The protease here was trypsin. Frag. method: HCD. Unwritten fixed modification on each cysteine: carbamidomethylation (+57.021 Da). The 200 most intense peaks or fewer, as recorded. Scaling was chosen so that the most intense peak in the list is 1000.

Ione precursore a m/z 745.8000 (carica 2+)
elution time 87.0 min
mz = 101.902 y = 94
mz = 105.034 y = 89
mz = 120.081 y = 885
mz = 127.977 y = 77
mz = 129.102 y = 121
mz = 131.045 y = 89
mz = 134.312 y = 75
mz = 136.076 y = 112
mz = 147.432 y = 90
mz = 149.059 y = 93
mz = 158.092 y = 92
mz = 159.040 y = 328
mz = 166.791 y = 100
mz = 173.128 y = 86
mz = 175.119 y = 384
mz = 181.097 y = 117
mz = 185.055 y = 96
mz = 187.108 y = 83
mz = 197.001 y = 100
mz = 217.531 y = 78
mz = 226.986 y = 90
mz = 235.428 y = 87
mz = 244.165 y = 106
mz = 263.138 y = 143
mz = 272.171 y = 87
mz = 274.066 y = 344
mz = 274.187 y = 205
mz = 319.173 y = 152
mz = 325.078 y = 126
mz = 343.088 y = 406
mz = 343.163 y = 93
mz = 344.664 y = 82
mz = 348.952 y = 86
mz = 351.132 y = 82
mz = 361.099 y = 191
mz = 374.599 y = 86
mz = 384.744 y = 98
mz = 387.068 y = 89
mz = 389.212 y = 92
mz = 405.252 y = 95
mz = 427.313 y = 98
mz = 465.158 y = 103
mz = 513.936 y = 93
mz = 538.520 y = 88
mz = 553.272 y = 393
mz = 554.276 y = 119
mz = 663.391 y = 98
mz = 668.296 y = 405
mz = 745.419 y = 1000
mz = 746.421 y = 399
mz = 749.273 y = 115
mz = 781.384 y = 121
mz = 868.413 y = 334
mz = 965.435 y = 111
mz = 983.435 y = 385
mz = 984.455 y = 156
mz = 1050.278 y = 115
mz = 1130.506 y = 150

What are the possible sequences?
(+43.01)-DDSFDSLDSFGSR
Confidence: good

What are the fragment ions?
120.081 F immonium | 131.045 a1 | 158.092 y1-NH3 | 159.040 b1 | 175.119 y1 | 274.066 b2 | 319.173 y3 | 343.088 b3-H2O | 361.099 b3 | 465.158 internal DSFD | 553.272 y5 | 554.276 y5 iso1 | 668.296 y6 | 781.384 y7 | 868.413 y8 | 965.435 y9-H2O | 983.435 y9 | 1130.506 y10

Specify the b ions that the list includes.
b1, b2 and b3.

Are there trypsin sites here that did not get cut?
None were missed.

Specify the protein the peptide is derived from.
LIM and calponin homology domains-containing protein 1 (LIMCH1, Q9UPQ0), residues 199 to 211.

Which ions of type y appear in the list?
y1, y3, y5, y6, y7, y8, y9 and y10.